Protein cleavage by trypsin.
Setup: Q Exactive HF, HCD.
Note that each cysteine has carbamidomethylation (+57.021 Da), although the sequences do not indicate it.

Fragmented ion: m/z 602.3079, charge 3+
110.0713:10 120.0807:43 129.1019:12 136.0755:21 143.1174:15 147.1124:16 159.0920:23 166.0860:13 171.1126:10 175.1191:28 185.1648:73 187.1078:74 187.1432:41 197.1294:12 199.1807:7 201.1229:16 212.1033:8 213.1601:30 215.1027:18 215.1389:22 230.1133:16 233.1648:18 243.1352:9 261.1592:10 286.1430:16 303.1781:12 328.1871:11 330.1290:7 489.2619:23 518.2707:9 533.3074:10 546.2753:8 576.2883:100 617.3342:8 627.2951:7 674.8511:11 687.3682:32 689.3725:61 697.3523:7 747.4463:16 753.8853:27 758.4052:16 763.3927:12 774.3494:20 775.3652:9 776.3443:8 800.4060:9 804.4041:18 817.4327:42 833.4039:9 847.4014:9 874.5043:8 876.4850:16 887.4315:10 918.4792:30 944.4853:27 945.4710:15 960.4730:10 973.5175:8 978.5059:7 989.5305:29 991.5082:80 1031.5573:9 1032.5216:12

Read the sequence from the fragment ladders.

The precursor ion at m/z 602.3079 carries charge 3+, so its neutral mass is 1803.902 Da.

From the C-terminus, the y series, with water plus one proton (19.018) as its origin:
y1 175.1191: +156.1013 = R
y2 303.1781: +128.0590 = Q
y3 489.2619: +186.0838 = W
y4 576.2883: +87.0264 = S
y5 689.3725: +113.0842 = L/I
y6 817.4327: +128.0602 = Q
y7 918.4792: +101.0465 = T
y8 1031.5573: +113.0781 = L/I
Gap between the last y ion and the whole peptide (MH+): 773.35 = a gap, not read here

With a proton (1.007) as the starting point, the b ladder from the N-terminus reads:
b2 213.1601: +212.1528 = perhaps L/I + V (order unknown)
b3 328.1871: +115.0270 = D
b(n) 774.3494: +446.1623 = a gap, not read here
b(n) 887.4315: +113.0821 = L/I

From these steps alone: [212.1528]D[446.1623]LTQLSWQR. Leu and Ile weigh the same, so both are written L.

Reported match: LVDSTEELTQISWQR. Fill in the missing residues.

LV weighs 212.152, for the gap of 212.1528.
STEE weighs 446.165, for the gap of 446.1623.
The whole peptide comes to 1803.900 Da, against 1803.902 measured.

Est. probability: 99%
Fragment ions: y4 at 576.2883 | a2 at 185.1648 | y5 at 689.3725 | y6 at 817.4327 | y7 at 918.4792 | b2 at 213.1601 | y1 at 175.1191 | imm(W) at 159.0920 | y3 at 489.2619 | b7 at 774.3494 | y2 at 303.1781 | b3 at 328.1871 | b8 at 887.4315 | y6-NH3 at 800.4060 | y8 at 1031.5573 | b6-H2O at 627.2951
Likely also present: DVDETISWIK, charge 2, m/z 603.30; its peaks: y1 at 147.1124 | b2 at 215.1027 | b3 at 330.1290 | y4 at 533.3074 | y7 at 876.4850 | y8 at 991.5082